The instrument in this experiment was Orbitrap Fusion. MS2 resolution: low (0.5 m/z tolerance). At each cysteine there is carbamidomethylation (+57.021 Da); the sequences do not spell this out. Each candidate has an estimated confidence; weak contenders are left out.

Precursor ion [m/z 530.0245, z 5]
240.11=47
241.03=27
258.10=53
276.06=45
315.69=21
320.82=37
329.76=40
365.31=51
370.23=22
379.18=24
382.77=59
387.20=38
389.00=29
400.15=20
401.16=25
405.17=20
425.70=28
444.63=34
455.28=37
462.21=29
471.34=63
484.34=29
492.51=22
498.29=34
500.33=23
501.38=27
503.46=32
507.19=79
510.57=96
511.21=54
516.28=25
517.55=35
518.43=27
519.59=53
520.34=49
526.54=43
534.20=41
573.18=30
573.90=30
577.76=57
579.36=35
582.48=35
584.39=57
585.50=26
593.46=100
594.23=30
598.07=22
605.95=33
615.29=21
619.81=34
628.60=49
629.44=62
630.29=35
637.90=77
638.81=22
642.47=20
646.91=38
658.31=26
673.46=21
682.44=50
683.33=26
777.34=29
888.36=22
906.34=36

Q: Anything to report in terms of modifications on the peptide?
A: Yes, modified as follows: phosphorylation on S7.

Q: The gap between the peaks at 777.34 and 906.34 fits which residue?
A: Here the gap is 129.00, a match for glutamate (E) with its residue mass of 129.04.

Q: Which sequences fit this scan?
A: ERDKEVS[+79.9663]DDEAEEKEDKEEEK (prob. 99%)

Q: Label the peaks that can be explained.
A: y2+ at 276.06 | y3+ at 405.17 | y4+ at 534.20 | y6+ at 777.34 | y7+ at 906.34 | y10++ at 646.91 | y11++ at 682.44 | b3+ at 401.16 | b5+ at 658.31 | b5++ at 329.76 | b6++ at 379.18 | b9++ at 577.76 | b10++ at 642.47 | y4-H2O+ at 516.28 | y7-H2O+ at 888.36 | y11-H2O++ at 673.46 | b8-H3PO4++ at 471.34 | b10-H3PO4++ at 593.46 | a2+ at 258.10 | precursor-H3PO4^5 at 510.57 | precursor-H2O^5 at 526.54

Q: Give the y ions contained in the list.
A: y2, y3, y4, y6, y7, y10 and y11.

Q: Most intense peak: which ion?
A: m/z 593.46 is identified as b10-H3PO4++, representing the first 10 residues (ERDKEVSDDE), charge 2+ after loss of phosphoric acid.

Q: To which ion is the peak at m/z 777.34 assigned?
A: What appears at m/z 777.34 is y6+, namely the last 6 residues (DKEEEK), charge 1+.

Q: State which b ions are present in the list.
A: b3, b5, b6, b9 and b10.